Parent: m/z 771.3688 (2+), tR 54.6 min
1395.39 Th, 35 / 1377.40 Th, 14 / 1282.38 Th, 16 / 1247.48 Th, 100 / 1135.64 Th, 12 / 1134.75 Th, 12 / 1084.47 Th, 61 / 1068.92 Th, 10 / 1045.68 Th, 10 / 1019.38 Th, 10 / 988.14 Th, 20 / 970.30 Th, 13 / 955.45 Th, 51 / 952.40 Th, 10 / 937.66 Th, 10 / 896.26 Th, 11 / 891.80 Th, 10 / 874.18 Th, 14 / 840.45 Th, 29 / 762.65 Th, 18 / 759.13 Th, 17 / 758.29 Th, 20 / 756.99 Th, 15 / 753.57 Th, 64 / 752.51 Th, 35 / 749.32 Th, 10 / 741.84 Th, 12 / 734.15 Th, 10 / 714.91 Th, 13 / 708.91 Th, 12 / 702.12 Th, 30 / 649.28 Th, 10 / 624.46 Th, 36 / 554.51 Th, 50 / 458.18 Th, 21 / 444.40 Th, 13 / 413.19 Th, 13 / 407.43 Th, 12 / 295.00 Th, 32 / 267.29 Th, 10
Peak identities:
554.51	y4
840.45	y7 +GTQ
955.45	y8 +N(+0.98)
1084.47	y9 +E
1247.48	y10 +Y
624.46	y10++
295.00	b2 +FF
458.18	b3 +Y
702.12	b5 +EN(+0.98)
988.14	b8 +GTQ
1282.38	b10 +FF
1395.39	b11 +I
970.30	b8-H2O
1377.40	b11-H2O or y11-NH3
Assignment: FFYEN(+0.98)GTQFFIK, probability 0.99
Modifications: deamidation on N5 | Monoisotopic mass: 1540.7238 Da | Precursor error: -0.5 ppm | Observed mass: 1540.723 Da

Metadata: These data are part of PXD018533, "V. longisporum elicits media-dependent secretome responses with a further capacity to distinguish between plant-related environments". Source organism: Verticillium longisporum. Sample conditions: strain: Vl43; material: culture supernatant (exoproteome); medium: simulated xylem medium; time: 4 days in test medium after 4 days pre-culture. Protease for the digest: trypsin. Instrument used: LTQ Orbitrap Velos. Fragmentation used: CID. Low-resolution MS/MS; allow 0.5 m/z on fragment masses.